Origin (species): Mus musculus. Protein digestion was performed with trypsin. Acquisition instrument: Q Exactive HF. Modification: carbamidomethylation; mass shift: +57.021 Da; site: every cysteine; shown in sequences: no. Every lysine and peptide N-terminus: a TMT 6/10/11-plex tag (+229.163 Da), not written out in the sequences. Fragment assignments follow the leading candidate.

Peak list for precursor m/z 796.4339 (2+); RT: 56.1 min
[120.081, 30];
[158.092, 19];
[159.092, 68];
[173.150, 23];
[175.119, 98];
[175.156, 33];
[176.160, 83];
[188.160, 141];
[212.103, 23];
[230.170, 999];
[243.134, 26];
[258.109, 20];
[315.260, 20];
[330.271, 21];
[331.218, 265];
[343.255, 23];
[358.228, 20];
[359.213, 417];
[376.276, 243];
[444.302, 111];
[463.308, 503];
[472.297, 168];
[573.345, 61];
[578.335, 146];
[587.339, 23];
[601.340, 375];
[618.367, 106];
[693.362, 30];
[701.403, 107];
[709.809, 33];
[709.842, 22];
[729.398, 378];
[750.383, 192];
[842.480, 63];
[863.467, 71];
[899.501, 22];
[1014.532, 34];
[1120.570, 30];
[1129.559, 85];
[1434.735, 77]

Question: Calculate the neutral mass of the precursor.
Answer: That works out to 1590.853 Da: (m/z − 1.00728) × 2.

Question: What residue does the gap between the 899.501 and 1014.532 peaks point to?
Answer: A residue mass of 115.027, that of aspartate (D), matches the observed gap of 115.031.

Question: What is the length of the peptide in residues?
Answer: 10 residues in total.

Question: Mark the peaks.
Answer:
m/z 376.28: y1 +K
m/z 463.31: y2 +S
m/z 578.34: y3 +D
m/z 693.36: y4 +D
m/z 750.38: y5 +G
m/z 863.47: y6 +I
m/z 1120.57: y8 +EQ
m/z 359.21: b1 +E
m/z 472.30: b2 +L
m/z 601.34: b3 +E
m/z 729.40: b4 +Q
m/z 842.48: b5 +I
m/z 899.50: b6 +G
m/z 1014.53: b7 +D
m/z 1129.56: b8 +D
m/z 331.22: a1
m/z 444.30: a2
m/z 573.35: a3
m/z 701.40: a4
m/z 243.13: internal LE
m/z 258.11: internal EQ
m/z 230.17: whole tag

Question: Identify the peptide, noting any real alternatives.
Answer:
- ELEQIGDDSK 99%